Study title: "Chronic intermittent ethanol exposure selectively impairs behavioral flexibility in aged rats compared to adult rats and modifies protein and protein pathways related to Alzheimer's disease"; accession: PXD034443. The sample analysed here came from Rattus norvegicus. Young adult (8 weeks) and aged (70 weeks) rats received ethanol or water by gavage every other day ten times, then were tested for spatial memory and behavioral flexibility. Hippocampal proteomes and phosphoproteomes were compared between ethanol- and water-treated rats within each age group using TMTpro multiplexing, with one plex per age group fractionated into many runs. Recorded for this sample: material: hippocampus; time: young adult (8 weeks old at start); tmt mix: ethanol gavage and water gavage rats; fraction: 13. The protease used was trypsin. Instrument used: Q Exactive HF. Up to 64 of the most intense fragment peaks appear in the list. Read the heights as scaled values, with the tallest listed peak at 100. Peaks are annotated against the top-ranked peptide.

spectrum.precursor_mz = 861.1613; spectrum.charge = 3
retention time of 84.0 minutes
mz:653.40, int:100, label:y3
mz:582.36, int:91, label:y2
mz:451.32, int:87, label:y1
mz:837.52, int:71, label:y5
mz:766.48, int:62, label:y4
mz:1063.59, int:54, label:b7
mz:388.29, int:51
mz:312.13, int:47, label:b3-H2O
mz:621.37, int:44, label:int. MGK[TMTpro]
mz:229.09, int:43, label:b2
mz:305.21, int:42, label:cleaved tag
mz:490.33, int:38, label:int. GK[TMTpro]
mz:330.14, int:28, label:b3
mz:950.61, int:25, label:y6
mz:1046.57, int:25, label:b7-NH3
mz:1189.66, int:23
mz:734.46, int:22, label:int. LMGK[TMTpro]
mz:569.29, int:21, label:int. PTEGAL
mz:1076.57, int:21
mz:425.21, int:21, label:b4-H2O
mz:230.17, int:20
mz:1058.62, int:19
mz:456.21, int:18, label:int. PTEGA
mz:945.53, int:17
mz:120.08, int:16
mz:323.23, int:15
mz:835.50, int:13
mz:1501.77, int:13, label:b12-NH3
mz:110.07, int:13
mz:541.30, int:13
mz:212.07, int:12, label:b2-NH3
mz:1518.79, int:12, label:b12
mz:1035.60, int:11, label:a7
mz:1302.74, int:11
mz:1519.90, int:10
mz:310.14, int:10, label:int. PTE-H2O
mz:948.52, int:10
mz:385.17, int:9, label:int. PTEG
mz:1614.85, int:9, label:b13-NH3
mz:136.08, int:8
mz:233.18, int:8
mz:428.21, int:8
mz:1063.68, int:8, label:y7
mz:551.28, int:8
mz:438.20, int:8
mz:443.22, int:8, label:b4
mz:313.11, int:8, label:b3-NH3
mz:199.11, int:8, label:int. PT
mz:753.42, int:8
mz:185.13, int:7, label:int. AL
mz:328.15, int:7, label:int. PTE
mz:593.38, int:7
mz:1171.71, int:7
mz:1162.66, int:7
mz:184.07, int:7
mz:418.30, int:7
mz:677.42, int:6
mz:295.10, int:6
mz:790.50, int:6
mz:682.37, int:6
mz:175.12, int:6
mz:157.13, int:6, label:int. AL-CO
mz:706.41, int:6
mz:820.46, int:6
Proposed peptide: NNTLMGK[TMTpro]PTEGALIALAMK[TMTpro]
Reliability: confident
Calculated monoisotopic mass: 2580.4628 Da; Intensity explained: 72%; Bonds covered: 11 of 18; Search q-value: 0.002; Protein match: Calcium-transporting ATPase type 2C member 1 (Atp2c1, Q64566); Residues: 418-436; Observed mass: 2580.462 Da; Residues whose order the peaks leave open: M5-K7, P8-A12